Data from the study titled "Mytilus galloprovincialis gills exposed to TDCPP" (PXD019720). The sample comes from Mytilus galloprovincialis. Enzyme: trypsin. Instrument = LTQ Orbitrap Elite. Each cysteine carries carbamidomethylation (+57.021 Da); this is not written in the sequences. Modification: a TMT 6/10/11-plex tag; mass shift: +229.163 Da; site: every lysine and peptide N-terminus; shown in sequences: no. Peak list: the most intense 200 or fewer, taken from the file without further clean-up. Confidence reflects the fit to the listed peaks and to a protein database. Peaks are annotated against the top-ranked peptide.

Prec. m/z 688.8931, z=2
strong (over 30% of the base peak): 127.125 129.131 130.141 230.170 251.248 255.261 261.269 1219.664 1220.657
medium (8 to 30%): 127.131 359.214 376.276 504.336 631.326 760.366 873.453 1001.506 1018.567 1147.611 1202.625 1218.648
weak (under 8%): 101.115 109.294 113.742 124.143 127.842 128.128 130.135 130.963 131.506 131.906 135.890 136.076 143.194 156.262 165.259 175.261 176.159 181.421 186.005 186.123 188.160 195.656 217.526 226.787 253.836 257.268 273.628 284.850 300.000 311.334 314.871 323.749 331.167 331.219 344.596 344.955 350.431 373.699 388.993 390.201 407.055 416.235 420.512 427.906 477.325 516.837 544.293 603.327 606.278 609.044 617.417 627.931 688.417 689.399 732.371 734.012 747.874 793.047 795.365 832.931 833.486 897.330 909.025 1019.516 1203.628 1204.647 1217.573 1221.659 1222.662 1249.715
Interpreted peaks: 130.141 reporter ion, 127.125 reporter ion, 129.131 reporter ion, 230.170 tag ion, 760.366 b5+, 376.276 y1+, 1001.506 b7+, 1018.567 y7+, 359.214 b1+, 873.453 b6+, 504.336 y2+, 127.131 reporter ion, 631.326 b4+, 617.417 y3+, 732.371 a5+, 544.293 b3+, 331.219 a1+, 603.327 a4+, 130.135 reporter ion, 416.235 b2+, 833.486 y5+, 128.128 reporter ion
Peptide call: EGQSELQK
Reliability: 0.95
Other candidates: -
Mods: only the fixed ones
Bonds covered: 7 of 7
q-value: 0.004